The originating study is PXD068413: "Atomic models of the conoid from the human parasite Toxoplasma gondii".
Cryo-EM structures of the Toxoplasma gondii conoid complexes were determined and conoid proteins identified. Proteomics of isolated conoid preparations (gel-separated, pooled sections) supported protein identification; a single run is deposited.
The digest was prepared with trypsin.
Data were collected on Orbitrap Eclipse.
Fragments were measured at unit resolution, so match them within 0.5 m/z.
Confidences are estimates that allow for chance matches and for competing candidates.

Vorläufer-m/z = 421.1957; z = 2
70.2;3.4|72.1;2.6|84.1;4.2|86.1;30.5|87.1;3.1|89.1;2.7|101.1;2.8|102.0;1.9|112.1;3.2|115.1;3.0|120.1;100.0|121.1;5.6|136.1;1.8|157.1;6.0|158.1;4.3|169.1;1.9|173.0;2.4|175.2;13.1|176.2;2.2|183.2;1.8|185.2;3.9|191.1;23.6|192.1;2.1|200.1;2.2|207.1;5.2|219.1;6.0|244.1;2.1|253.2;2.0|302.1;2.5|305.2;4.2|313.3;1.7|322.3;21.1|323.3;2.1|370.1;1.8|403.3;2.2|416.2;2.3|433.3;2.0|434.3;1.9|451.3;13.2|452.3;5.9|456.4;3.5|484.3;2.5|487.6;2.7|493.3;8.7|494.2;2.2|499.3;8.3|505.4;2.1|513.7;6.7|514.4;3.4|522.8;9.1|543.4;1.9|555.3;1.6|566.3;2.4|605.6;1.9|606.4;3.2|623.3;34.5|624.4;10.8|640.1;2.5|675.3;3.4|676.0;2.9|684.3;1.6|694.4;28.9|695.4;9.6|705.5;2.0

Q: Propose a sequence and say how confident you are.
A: FAGDEFR - firm, 99%

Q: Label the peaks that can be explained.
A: 157.1 y1-H2O | 175.2 y1 | 191.1 a2 | 219.1 b2 | 305.2 y2-NH3 | 322.3 y2 | 451.3 y3 | 566.3 y4 | 606.4 y5-NH3 | 623.3 y5 | 624.4 y5 isotope | 694.4 y6 | 695.4 y6 isotope

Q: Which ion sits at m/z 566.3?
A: Peak m/z 566.3 -> y4: the last 4 residues (DEFR), charge 1+.

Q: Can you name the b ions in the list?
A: b2.